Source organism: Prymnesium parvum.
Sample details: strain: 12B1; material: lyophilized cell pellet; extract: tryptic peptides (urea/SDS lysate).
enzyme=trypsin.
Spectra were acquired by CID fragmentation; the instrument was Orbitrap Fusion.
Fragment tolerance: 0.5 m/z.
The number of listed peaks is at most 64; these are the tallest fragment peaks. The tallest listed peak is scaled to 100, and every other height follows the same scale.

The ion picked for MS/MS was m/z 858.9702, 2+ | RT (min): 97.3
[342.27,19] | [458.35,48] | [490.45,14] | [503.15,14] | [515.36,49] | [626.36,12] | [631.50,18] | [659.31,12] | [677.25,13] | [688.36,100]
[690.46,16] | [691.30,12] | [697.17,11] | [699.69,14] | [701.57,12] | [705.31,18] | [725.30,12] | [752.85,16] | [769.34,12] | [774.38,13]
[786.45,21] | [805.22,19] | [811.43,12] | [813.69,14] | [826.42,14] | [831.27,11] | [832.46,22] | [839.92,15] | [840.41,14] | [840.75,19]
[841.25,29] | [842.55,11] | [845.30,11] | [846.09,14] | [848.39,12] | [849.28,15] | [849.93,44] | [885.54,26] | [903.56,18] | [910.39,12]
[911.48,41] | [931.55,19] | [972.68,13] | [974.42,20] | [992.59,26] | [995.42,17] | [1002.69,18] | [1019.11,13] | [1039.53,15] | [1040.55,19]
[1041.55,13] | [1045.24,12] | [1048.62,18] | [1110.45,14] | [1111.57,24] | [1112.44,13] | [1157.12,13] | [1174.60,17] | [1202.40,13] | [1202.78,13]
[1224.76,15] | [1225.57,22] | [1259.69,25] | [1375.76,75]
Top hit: VLEPETYVSALGPTIK
Certainty: firm
Other possibilities: none found
Formula: C79H129N17O25 | Error: -5.1 ppm | Share of listed intensity explained: 39% | Backbone bonds with an ion: 6 of 15 | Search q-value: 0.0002 | From protein: WD40 repeat-containing protein SMU1 (AB1Y20_014660, A0AB34IC34) | Location: 198-213 | Protein's organism: Prymnesium parvum | Neutral mass: 1715.926 Da | Stretches of unproven order: V1-E3, P4-T6, S9-L11, P13-K16
Labelled peaks: b_3 342.27, y_4 458.35, y_5 515.36, y_13 2+ 688.36, y_8 786.45, b_7 832.46, parent-H2O 2+ 849.93, y_9 885.54, a_8 903.56, b_8 931.55, y_10 1048.62, b_11 1202.78, b_12 1259.69, y_13 1375.76